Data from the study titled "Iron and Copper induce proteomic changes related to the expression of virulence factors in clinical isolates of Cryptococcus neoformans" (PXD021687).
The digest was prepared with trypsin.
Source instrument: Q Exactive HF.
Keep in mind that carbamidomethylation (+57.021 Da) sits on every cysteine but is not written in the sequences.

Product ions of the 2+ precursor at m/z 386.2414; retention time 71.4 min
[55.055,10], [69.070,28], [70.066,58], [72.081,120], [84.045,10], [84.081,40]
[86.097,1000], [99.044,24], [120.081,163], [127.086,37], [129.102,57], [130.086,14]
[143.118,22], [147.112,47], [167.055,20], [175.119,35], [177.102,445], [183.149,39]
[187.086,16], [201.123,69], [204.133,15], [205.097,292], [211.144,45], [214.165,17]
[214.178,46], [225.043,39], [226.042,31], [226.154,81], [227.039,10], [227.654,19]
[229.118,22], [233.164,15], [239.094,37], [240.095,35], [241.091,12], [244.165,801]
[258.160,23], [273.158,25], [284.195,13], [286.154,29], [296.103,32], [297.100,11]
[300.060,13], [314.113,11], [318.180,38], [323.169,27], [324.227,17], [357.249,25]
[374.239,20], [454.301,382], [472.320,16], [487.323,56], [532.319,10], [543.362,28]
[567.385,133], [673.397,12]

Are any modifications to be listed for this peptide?
The answer is no.

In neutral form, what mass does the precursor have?
By the relation M = (m/z − 1.00728) × 2, M is 770.468 Da.

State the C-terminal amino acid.
It is lysine (K).

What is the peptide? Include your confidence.
  GFIPIPK	0.99

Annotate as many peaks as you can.
70.066 (Imm-P) | 84.081 (Imm-K-17) | 86.097 (Imm-L/I) | 120.081 (Imm-F) | 129.102 (y1-18) | 130.086 (y1-17) | 147.112 (y1) | 177.102 (a2) | 183.149 (int. IP-28) | 187.086 (b2-18) | 205.097 (b2) | 211.144 (int. IP) | 226.154 (y2-18) | 227.654 (y4(2+)) | 244.165 (y2) | 284.195 (y5(2+)) | 318.180 (b3) | 324.227 (int. IPI) | 357.249 (y3) | 454.301 (y4) | 567.385 (y5)